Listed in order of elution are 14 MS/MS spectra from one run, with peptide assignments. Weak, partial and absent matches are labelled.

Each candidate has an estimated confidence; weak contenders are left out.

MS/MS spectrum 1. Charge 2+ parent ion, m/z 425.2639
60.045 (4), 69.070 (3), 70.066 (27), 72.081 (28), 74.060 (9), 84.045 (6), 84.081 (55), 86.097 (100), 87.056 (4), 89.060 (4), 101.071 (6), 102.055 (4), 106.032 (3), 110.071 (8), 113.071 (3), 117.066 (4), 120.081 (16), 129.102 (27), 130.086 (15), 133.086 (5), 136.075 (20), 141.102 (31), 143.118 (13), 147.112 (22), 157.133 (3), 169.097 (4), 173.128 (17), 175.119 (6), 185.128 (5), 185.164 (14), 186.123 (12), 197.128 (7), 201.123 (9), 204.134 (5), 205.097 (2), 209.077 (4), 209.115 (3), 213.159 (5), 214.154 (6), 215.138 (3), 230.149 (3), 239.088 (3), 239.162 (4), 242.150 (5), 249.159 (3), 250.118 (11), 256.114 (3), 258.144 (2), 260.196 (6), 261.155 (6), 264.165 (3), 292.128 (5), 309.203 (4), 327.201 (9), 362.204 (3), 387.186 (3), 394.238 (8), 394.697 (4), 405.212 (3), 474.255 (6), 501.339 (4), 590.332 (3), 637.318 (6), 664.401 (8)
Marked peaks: y1 (147.112), y2 (260.196), y5 (501.339), y6 (664.401), b1 (186.123), b5 (590.332), y1-H2O (129.102), y1-NH3 (130.086), int(GAL) (242.150), int(YGA) (292.128), int(YGAL) (405.212), imm K-NH3 (84.081), imm L/I (86.097), imm Y (136.075)
First choice: (cam)-KYGALLK (0.45)

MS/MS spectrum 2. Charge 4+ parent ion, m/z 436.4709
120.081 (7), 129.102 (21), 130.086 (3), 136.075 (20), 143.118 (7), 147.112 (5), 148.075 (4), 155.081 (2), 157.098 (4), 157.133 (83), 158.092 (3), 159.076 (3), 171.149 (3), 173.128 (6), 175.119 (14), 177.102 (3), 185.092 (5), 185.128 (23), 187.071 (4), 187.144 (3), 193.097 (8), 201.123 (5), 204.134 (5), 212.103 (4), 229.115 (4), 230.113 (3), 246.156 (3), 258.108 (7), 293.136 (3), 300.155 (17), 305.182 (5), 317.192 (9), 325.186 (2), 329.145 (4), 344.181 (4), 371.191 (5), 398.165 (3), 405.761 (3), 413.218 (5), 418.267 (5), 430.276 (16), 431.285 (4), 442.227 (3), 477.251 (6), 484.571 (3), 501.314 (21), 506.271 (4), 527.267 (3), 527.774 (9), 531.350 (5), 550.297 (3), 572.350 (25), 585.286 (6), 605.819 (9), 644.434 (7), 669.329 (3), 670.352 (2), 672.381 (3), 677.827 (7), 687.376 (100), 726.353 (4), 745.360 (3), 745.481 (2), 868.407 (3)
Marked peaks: y1 (175.119), y4 (506.271), y6²⁺ (413.218), y7²⁺ (477.251), y8²⁺ (527.774), y9²⁺ (585.286), y11²⁺ (677.827), y12²⁺ (726.353), y12³⁺ (484.571), y13³⁺ (527.267), y1-NH3 (158.092), imm F (120.081), imm Y (136.075)
First choice: YKPGQDTQYRPSFR (0.99)
Matched intensity: 16%; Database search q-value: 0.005; Residues whose order the peaks leave open: G4-Q5, Y9-R10, P11-F13

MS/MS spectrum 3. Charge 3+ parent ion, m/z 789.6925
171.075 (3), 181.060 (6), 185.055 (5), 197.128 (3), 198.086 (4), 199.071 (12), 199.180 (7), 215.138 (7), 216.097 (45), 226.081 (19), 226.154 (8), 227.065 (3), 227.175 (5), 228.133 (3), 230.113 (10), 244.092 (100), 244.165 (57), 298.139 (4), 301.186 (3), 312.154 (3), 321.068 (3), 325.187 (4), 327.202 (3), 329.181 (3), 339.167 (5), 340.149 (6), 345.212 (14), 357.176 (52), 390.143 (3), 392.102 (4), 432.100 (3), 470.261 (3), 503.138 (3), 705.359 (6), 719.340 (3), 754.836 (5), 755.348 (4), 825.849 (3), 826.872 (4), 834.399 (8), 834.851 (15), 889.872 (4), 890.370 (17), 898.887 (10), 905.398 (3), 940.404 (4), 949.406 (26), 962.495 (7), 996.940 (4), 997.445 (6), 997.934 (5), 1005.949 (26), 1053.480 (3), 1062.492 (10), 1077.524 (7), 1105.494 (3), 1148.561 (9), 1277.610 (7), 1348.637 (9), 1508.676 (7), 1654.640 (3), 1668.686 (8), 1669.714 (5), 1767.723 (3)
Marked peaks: y2 (244.165), y3 (345.212), y6 (705.359), y7 (834.399), y8 (962.495), y9 (1077.524), y10 (1148.561), y11 (1277.610), y12 (1348.637), y13 (1508.676), y13²⁺ (754.836), y14 (1668.686), y14²⁺ (834.851), y15²⁺ (898.887), y16²⁺ (949.406), y17²⁺ (1005.949), y18²⁺ (1062.492), b2 (244.092), b3 (357.176), b4 (470.261), y2-H2O (226.154), y3-H2O (327.202), y14-H2O²⁺ (825.849), y15-H2O²⁺ (889.872), y15-NH3²⁺ (890.370), y16-H2O²⁺ (940.404), y17-H2O²⁺ (996.940), y17-NH3²⁺ (997.445), y18-H2O²⁺ (1053.480), b2-H2O (226.081), b2-NH3 (227.065), b3-H2O (339.167), b3-NH3 (340.149), a2 (216.097), a3 (329.181), int(LT-H2O) (197.128), int(IL-CO) (199.180), int(LT) (215.138), int(IL) (227.175), int(TQ) (230.113), int(C(cam)C(cam)) (321.068), int(TQC(cam)) (390.143), int(C(cam)C(cam)A) (392.102)
First choice: NEILTQC(cam)C(cam)AEADKESC(cam)LTPK (0.99)
Matched intensity: 87%; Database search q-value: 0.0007; Residues whose order the peaks leave open: N1-E2, S15-L17, P19-K20

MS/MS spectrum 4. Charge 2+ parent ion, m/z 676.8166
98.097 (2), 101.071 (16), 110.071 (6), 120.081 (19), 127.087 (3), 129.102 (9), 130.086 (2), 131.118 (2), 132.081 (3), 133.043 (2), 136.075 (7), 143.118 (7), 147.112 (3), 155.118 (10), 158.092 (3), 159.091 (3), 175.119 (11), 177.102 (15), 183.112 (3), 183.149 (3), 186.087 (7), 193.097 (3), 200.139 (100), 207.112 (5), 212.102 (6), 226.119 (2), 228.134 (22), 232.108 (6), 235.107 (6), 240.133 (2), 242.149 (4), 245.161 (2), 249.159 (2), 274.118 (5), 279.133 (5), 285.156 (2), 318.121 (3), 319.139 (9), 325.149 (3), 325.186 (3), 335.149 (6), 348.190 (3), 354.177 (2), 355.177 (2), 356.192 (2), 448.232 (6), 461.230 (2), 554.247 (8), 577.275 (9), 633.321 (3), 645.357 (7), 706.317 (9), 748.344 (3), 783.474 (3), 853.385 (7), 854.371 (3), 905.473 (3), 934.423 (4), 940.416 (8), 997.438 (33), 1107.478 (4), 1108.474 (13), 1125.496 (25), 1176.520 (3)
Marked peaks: y1 (175.119), y2 (335.149), y3 (448.232), y4 (577.275), y5 (706.317), y6 (853.385), y7 (940.416), y8 (997.438), y9 (1125.496), b2 (228.134), b3 (356.192), y1-NH3 (158.092), y2-NH3 (318.121), y9-H2O (1107.478), y9-NH3 (1108.474), y9-H2O²⁺ (554.247), a2 (200.139), int(QG) (186.087), int(SF-CO) (207.112), int(SF) (235.107), int(LQ) (242.149), imm Q (101.071), imm F (120.081), imm C(cam) (133.043)
First choice: (cam)-GLQGSFEELC(cam)R (0.65)

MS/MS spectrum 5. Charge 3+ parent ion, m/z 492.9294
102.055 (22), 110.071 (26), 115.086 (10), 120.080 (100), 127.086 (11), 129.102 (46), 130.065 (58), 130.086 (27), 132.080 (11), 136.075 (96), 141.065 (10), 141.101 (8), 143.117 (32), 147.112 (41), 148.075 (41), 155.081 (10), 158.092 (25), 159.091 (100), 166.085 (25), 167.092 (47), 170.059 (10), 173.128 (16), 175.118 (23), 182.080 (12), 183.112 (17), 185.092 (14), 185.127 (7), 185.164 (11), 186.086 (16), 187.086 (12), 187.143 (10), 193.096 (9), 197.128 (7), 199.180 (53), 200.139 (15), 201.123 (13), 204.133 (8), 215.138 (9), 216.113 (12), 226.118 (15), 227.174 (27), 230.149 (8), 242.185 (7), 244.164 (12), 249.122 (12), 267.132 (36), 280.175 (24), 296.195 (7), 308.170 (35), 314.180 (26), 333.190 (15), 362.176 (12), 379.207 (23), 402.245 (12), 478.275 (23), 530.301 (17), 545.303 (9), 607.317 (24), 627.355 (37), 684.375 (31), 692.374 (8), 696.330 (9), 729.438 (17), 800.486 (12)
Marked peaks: y1 (175.118), y3 (402.245), y4 (530.301), y5 (627.355), y5²⁺ (314.180), y6 (684.375), b2 (308.170), b3 (379.207), b4 (478.275), b5 (607.317), y1-NH3 (158.092), a1 (167.092), a2 (280.175), imm E (102.055), imm H (110.071), imm W (159.091)
First choice: (cam)-HLAVEWGPQNIR (0.40); H(cam)LAVEWGPQNIR (0.30)

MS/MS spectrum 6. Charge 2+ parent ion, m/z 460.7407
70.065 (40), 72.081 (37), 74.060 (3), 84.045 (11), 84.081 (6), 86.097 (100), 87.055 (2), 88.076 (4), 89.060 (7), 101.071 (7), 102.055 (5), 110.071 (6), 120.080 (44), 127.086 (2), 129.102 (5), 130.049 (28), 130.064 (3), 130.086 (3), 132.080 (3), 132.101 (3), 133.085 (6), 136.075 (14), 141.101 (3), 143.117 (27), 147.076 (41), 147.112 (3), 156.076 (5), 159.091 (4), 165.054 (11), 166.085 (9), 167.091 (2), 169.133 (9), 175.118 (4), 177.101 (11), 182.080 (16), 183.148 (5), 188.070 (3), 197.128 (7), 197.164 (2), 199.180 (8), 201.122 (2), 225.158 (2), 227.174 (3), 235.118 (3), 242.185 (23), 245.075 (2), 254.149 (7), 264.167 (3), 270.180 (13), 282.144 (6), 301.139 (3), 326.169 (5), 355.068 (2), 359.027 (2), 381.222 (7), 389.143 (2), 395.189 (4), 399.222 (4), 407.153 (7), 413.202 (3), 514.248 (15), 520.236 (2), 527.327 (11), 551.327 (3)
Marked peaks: -
First choice: unidentified

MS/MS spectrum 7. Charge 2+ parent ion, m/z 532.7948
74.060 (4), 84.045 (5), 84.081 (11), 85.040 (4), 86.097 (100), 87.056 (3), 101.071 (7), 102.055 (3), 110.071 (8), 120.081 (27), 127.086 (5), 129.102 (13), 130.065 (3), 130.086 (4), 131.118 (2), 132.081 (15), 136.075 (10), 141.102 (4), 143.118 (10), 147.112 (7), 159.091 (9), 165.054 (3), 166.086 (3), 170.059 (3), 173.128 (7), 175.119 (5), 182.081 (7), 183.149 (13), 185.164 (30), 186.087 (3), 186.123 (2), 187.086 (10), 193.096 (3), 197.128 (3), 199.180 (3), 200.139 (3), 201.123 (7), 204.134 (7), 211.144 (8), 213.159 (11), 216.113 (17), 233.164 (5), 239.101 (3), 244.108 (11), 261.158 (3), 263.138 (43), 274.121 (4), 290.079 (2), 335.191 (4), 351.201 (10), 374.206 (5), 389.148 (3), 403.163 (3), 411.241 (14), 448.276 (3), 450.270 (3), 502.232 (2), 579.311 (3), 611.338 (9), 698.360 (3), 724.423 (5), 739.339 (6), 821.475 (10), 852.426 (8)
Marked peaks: -
First choice: no peptide assigned

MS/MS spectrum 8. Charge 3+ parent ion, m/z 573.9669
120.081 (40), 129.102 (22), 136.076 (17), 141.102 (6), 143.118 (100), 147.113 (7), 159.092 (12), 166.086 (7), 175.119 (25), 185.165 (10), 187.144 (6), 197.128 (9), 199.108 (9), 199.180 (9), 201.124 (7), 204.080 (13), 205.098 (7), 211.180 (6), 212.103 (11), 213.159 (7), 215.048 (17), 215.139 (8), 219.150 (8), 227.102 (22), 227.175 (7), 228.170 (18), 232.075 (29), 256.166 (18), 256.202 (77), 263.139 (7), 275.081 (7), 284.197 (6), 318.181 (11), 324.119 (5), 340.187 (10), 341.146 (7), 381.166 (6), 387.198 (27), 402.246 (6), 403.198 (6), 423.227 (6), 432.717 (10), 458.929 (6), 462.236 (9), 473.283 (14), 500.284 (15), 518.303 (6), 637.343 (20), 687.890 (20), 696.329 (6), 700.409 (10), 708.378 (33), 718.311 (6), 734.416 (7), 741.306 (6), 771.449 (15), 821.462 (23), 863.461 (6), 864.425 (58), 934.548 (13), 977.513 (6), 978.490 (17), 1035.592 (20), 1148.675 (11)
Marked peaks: y1 (175.119), y3 (387.198), y4 (500.284), y5 (637.343), y6 (708.378), y7 (821.462), y8 (934.548), y9 (1035.592), y9²⁺ (518.303), y10 (1148.675), y12²⁺ (687.890), y12³⁺ (458.929), b2 (232.075), a2 (204.080), int(PEL) (340.187), int(NPE) (341.146)
First choice: AC(cam)NPELTLIAHLPDR (0.99)
Matched intensity: 28%; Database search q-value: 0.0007; Residues whose order the peaks leave open: A1-C2, P4-E5, P13-D14

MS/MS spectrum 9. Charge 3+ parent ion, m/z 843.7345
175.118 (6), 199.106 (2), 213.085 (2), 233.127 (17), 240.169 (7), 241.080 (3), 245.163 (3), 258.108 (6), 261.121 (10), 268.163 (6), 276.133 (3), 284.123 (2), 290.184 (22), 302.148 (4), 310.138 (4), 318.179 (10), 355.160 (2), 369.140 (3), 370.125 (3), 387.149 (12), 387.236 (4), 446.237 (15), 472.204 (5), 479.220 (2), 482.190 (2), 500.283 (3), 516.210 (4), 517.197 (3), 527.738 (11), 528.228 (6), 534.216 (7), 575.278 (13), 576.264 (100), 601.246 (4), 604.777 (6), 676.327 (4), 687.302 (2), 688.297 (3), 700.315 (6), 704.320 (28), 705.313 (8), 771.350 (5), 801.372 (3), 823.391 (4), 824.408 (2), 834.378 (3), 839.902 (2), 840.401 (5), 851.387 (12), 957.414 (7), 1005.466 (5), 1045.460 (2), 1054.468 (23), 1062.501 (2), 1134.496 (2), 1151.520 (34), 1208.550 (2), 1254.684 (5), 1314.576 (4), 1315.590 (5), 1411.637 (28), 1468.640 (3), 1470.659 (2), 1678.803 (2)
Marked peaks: y1 (175.118), y3 (472.204), y4 (601.246), y5 (700.315), y6 (771.350), y8 (957.414), y9 (1054.468), y9²⁺ (527.738), y10 (1151.520), y10²⁺ (576.264), y11 (1314.576), y12 (1411.637), y15 (1678.803), y15²⁺ (839.902), b2 (318.179), b3 (446.237), b4 (575.278), b5 (704.320), b6 (851.387), b8 (1005.466), y10-NH3 (1134.496), a2 (290.184), a5 (676.327), a6 (823.391), int(PD) (213.085), int(PY-CO) (233.127), int(QE) (258.108), int(PY) (261.121), int(PGI) (268.163), int(FQ) (276.133), int(PDA) (284.123), int(FPG) (302.148), int(PPD) (310.138), int(PDAA) (355.160), int(QEE-H2O) (369.140), int(QEE) (387.149), int(FQEE) (534.216), y15²⁺ 13C (840.401), y11 13C (1315.590)
First choice: (cam)-LFQEEFPGIPYPPDAAVEC(cam)HR (0.75)

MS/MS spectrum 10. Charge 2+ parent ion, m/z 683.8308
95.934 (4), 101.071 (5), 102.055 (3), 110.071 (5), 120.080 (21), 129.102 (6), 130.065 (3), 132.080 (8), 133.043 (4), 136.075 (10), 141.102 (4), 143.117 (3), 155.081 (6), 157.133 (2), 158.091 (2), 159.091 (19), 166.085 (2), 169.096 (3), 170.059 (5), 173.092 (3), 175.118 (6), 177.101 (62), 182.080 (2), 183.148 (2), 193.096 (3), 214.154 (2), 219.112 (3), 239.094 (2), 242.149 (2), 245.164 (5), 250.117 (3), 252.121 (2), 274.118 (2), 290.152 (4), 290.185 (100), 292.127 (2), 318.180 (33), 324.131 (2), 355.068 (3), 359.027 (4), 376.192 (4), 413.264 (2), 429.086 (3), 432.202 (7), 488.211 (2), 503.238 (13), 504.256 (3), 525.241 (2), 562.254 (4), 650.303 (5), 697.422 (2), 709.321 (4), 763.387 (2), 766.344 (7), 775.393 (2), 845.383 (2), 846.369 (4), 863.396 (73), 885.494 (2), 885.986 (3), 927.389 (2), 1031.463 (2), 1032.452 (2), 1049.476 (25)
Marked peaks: y1 (175.118), y3 (376.192), y5 (562.254), y6 (709.321), y7 (766.344), y8 (863.396), y8²⁺ (432.202), y9 (1049.476), y9²⁺ (525.241), b2 (318.180), b3 (504.256), y1-NH3 (158.091), y4-NH3 (488.211), y8-H2O (845.383), y8-NH3 (846.369), y9-H2O (1031.463), y9-NH3 (1032.452), a1 (177.101), a2 (290.185), int(PG) (155.081), imm E (102.055), imm F (120.080), imm W (159.091)
First choice: (cam)-FLWPGFGENSR (0.65)

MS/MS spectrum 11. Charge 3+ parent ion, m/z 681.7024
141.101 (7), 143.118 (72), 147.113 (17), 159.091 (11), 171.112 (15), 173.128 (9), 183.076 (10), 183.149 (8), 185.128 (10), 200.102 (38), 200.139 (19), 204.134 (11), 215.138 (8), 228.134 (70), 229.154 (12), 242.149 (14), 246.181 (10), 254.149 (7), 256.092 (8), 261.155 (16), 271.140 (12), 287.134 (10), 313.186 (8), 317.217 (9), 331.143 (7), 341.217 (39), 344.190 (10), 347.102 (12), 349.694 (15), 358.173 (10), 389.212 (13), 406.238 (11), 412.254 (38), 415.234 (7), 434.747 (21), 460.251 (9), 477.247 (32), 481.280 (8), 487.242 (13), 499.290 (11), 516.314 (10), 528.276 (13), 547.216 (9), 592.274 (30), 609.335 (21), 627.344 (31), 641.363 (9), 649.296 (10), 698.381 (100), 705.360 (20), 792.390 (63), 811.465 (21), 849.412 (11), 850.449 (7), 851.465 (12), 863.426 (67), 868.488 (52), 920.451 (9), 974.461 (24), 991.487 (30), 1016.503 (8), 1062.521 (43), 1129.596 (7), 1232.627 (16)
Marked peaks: y1 (147.113), y2 (246.181), y3 (317.217), y4 (477.247), y5 (592.274), y6 (705.360), y7 (792.390), y8 (863.426), y9 (991.487), y10 (1062.521), y12 (1232.627), b1 (171.112), b2 (228.134), b3 (341.217), b4 (412.254), b5 (499.290), b6 (627.344), b7 (698.381), b8 (811.465), b9 (868.488), y2-NH3 (229.154), y9-NH3 (974.461), y9-H2O²⁺ (487.242), b5-H2O (481.280), b6-H2O (609.335), b9-NH3 (851.465), a1 (143.118), a2 (200.139), int(IA) (185.128), int(QA) (200.102), int(GIA) (242.149), int(AQA) (271.140), int(ASQ) (287.134), int(QAL) (313.186), int(C(cam)AV) (331.143), int(DC(cam)A) (347.102), int(ASQA) (358.173)
First choice: (cam)-IGIASQALGIAQASLDC(cam)AVK (0.90)
Matched intensity: 79%; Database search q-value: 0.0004; Residues whose order the peaks leave open: none

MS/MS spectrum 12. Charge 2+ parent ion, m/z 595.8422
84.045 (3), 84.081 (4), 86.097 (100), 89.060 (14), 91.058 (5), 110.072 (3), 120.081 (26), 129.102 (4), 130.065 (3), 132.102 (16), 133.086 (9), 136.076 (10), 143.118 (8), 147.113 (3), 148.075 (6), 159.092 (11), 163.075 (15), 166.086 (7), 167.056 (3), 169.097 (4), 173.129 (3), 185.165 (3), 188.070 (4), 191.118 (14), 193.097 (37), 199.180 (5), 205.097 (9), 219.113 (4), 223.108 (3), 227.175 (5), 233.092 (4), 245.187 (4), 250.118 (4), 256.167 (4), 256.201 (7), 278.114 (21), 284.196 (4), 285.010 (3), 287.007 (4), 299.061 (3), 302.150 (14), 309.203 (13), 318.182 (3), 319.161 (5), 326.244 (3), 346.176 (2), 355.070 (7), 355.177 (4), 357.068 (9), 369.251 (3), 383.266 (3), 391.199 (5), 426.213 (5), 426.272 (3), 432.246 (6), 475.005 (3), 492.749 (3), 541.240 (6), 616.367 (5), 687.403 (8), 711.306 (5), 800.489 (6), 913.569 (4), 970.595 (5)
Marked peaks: y1 (147.113), y3 (319.161), y4 (432.246), y6 (616.367), y7 (687.403), y8 (800.489), y9 (913.569), y10 (970.595), b2 (278.114), b3 (391.199), y1-H2O (129.102), a1 (193.097), a2 (250.118), int(LL-CO) (199.180), int(LL) (227.175), int(LAA) (256.167), int(GLL) (284.196), int(LLAA) (369.251), imm K-NH3 (84.081), imm L/I (86.097), imm Y (136.076)
First choice: (cam)-YGLLAAILGDK (0.85)
Matched intensity: 47%; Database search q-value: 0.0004; Residues whose order the peaks leave open: A6-I7, G9-D10

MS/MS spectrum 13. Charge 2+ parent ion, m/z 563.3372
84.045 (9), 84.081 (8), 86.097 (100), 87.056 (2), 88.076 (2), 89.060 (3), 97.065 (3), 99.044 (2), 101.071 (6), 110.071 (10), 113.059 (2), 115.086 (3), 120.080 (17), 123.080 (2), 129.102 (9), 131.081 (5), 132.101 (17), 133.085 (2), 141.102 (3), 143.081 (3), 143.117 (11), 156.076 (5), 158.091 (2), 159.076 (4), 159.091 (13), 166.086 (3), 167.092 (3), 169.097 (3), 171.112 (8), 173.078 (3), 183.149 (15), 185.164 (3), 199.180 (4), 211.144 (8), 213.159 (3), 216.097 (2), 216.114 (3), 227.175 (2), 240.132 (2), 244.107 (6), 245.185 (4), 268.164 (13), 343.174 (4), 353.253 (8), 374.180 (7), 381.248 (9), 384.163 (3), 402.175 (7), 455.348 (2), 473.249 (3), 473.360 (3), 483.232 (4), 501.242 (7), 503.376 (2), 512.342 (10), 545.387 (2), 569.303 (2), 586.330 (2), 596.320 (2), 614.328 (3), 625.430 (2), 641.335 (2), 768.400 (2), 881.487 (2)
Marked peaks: y1 (132.101), y2 (245.185), y5 (512.342), y6 (625.430), b2 (159.076), b3 (216.097), b4 (402.175), b5 (501.242), b6 (614.328), b9 (881.487), y2-H2O (227.175), b4-H2O (384.163), b5-H2O (483.232), b6-H2O (596.320), a2 (131.081), a4 (374.180), a5 (473.249), a6 (586.330), int(IG-CO) (143.117), int(IG) (171.112), int(IP-CO) (183.149), int(VI-CO) (185.164), int(IP) (211.144), int(VI) (213.159), int(GW-CO) (216.114), int(GW) (244.107), int(PIG) (268.164), int(GWV) (343.174), int(IPIG) (381.248), imm L/I (86.097), imm W (159.091)
First choice: SAGWVIPIGLL (0.99)
Matched intensity: 68%; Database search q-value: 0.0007; Residues whose order the peaks leave open: S1-A2, P7-G9

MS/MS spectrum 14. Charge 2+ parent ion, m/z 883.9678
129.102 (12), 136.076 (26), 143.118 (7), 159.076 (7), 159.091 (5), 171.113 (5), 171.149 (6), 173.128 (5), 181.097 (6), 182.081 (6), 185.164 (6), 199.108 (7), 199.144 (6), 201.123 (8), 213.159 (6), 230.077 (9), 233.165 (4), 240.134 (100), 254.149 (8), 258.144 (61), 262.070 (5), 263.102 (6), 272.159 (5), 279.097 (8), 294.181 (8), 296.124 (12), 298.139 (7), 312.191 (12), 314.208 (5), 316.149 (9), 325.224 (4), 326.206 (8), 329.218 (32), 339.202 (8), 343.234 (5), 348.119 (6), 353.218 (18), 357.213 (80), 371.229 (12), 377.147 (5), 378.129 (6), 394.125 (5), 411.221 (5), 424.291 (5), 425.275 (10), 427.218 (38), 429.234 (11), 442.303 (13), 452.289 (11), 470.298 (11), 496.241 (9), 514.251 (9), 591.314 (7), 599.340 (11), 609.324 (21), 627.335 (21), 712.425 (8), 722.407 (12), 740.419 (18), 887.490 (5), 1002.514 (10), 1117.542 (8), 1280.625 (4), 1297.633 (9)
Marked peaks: y1 (182.081), y2 (296.124), y11 (1297.633), b2 (159.076), b3 (258.144), b4 (357.213), b5 (470.298), y2-NH3 (279.097), y3-NH3 (394.125), b3-H2O (240.134), b4-H2O (339.202), b5-H2O (452.289), a4 (329.218), a5 (442.303), int(PT-CO) (171.113), int(VV-CO) (171.149), int(TV-CO) (173.128), int(PT-H2O) (181.097), int(VI-CO) (185.164), int(PT) (199.108), int(VV) (199.144), int(TV) (201.123), int(VI) (213.159), int(DN) (230.077), int(FD) (263.102), int(IPT-H2O) (294.181), int(LDS-H2O) (298.139), int(IPT) (312.191), int(SLL) (314.208), int(LDS) (316.149), int(FDN) (377.147), int(IPTL) (425.275), int(PTLD) (427.218), int(LDSL) (429.234), int(PTLDS) (514.251), int(PTLDSL) (627.335), imm Y (136.076)
First choice: GTVVIPTLDSLLFDNY (0.75)

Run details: Sample conditions: material: liver. Digestion: trypsin. Fragmentation was carried out by HCD.